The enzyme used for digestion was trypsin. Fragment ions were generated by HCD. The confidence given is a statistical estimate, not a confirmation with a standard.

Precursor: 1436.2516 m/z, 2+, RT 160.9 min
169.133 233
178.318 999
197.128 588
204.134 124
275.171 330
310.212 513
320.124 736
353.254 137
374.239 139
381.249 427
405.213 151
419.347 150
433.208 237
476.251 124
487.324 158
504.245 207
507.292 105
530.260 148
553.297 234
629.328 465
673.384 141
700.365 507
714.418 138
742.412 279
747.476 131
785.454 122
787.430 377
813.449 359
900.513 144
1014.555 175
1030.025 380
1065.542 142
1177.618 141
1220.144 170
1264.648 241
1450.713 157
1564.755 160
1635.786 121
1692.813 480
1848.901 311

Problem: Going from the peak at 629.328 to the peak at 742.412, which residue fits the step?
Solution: gap=113.084; residue=leucine or isoleucine (L/I); residue mass=113.084

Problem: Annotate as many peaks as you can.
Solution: 204.13: y2 +GK, 275.17: y3 +A, 374.24: y4 +V, 487.32: y5 +L, 673.38: y7 +AD, 787.43: y8 +N, 900.51: y9 +I, 1014.56: y10 +N, 1177.62: y11 +Y, 1264.65: y12 +S, 1450.71: y14 +GE, 1564.76: y15 +N, 1635.79: y16 +A, 1692.81: y17 +G, 1848.90: y19 +GV, 1030.03: y21 2+ +PI, 1065.54: y22 2+ +A, 1220.14: y25 2+ +PVI, 320.12: b3 +GDF, 433.21: b4 +I, 530.26: b5 +P, 629.33: b6 +V, 742.41: b7 +I, 813.45: b8 +A, 405.21: a4, 714.42: a7, 785.45: a8, 169.13: PV-CO internal, 197.13: PV internal, 310.21: IPV internal, 381.25: PVIA internal

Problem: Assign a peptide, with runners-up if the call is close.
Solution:
  GDFIPVIAPIGVGANGESYNINADLVAGK 99%

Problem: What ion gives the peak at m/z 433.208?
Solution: The m/z 433.208 peak is b4, meaning the first 4 residues (GDFI), charge 1+.

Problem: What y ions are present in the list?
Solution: y2, y3, y4, y5, y7, y8, y9, y10, y11, y12, y14, y15, y16, y17, y19, y21, y22 and y25.

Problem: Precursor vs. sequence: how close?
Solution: theoretical_mz=1436.2480; error=+2.5 ppm.

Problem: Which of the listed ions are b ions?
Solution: b3, b4, b5, b6, b7 and b8.